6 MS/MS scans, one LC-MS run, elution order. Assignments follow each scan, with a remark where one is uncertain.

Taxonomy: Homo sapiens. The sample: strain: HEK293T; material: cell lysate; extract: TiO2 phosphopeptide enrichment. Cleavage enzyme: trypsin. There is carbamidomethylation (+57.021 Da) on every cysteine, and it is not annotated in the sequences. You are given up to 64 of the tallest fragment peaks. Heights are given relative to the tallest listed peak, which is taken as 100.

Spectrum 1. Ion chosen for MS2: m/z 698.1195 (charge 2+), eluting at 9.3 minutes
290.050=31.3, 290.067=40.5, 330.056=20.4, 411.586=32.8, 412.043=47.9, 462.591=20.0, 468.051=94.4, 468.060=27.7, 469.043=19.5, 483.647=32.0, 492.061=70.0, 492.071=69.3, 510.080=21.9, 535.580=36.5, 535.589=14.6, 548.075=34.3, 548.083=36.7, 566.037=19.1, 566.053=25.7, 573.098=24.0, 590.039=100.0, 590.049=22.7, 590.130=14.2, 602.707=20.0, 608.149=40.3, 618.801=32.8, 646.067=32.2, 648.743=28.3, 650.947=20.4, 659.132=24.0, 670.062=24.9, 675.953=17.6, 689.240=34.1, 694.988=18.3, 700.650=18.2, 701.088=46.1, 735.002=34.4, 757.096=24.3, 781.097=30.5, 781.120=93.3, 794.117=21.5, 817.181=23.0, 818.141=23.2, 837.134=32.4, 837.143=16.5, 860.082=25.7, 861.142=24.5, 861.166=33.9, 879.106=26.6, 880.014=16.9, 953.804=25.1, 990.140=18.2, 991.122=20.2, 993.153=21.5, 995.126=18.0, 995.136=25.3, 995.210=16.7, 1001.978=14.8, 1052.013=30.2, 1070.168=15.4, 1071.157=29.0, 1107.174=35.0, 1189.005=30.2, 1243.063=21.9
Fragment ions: no assignments
Proposed peptides: no confident match

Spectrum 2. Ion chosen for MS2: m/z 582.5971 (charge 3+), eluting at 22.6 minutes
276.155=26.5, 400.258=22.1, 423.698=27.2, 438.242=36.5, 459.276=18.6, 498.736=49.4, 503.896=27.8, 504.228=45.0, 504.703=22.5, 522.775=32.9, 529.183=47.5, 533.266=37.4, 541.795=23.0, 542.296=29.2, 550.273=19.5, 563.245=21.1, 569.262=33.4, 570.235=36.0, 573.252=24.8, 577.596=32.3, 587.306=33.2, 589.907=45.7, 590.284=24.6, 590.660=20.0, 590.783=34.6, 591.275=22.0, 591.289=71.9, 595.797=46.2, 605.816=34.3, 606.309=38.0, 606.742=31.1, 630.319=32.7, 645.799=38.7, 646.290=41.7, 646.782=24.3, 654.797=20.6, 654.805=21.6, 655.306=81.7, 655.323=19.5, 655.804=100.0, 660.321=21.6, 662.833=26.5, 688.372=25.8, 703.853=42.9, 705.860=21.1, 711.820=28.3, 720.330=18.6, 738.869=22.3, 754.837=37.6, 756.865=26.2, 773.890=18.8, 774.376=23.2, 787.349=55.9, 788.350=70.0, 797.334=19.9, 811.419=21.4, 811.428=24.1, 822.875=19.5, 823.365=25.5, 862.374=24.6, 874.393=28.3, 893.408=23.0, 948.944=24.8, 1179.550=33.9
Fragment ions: no assignments
Proposed peptides: unknown

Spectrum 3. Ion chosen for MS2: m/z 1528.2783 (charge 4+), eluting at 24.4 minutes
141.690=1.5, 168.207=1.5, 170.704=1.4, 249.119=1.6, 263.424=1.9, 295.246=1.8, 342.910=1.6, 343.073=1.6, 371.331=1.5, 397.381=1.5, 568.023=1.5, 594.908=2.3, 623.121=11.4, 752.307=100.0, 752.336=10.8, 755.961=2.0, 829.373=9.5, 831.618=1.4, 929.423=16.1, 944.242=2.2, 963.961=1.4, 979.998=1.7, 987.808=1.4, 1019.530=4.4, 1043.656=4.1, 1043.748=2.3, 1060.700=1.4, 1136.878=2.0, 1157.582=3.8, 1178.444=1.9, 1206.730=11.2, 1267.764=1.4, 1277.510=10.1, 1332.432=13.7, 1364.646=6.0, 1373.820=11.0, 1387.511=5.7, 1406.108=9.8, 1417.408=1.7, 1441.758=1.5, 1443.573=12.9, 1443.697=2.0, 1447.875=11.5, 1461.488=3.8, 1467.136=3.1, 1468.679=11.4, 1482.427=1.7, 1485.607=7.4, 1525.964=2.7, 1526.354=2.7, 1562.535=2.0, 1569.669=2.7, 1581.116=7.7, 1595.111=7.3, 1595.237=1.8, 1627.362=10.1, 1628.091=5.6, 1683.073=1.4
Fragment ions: no assignments
Proposed peptides: not identified

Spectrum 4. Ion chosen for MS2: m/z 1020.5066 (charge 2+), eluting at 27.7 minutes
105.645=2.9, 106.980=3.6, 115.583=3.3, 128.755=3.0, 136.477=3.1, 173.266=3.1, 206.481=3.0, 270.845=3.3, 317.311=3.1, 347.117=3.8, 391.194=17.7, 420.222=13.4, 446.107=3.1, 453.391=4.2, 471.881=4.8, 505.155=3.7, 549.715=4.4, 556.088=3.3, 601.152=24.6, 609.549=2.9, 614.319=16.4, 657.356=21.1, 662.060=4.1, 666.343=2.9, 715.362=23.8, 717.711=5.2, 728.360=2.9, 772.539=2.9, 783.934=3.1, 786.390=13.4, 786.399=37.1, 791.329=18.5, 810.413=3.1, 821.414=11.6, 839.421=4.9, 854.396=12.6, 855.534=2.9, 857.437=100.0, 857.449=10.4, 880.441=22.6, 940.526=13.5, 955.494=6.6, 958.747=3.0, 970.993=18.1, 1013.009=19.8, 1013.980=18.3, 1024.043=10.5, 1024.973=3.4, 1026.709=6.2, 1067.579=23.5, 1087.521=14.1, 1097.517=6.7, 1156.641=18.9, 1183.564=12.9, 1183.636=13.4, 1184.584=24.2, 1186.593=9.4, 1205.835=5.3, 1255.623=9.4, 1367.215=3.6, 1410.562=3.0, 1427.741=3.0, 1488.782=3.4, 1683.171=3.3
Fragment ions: no assignments
Proposed peptides: no confident match

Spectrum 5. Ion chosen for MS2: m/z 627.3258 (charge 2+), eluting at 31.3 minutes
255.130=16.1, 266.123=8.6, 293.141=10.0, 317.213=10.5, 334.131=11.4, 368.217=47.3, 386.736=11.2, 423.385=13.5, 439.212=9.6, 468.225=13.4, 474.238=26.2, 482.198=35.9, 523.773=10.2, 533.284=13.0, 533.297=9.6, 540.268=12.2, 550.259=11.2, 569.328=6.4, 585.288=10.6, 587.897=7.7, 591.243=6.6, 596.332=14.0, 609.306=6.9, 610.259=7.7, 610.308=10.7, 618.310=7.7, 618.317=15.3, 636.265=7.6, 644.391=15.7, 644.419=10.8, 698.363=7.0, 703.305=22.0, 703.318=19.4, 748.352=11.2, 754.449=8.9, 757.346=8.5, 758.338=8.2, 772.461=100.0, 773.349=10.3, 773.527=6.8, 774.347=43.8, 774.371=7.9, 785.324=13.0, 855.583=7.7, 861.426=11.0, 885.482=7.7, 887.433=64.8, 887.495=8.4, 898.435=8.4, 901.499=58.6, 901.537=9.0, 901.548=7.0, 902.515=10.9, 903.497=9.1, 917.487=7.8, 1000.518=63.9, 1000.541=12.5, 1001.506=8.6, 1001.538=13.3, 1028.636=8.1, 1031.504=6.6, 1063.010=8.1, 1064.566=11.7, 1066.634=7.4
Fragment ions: no assignments
Proposed peptides: unknown

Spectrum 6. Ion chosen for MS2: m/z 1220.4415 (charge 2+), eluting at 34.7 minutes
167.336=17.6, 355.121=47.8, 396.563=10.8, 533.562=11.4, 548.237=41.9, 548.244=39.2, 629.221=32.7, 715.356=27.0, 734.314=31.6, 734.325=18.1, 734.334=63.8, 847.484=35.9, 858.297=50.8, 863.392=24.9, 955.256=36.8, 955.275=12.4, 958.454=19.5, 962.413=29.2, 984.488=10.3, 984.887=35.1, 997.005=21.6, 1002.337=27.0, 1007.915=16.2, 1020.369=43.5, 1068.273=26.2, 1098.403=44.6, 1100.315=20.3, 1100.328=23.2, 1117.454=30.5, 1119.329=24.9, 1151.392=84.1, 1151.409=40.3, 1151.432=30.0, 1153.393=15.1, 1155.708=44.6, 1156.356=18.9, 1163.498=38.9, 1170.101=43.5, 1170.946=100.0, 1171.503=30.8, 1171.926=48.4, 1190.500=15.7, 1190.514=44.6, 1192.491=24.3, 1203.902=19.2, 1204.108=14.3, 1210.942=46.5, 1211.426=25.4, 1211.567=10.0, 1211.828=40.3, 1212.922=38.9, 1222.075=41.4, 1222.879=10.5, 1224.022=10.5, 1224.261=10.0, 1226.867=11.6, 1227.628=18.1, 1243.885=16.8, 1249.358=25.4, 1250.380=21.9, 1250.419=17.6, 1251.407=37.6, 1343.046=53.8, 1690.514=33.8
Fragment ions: no assignments
Proposed peptides: unidentified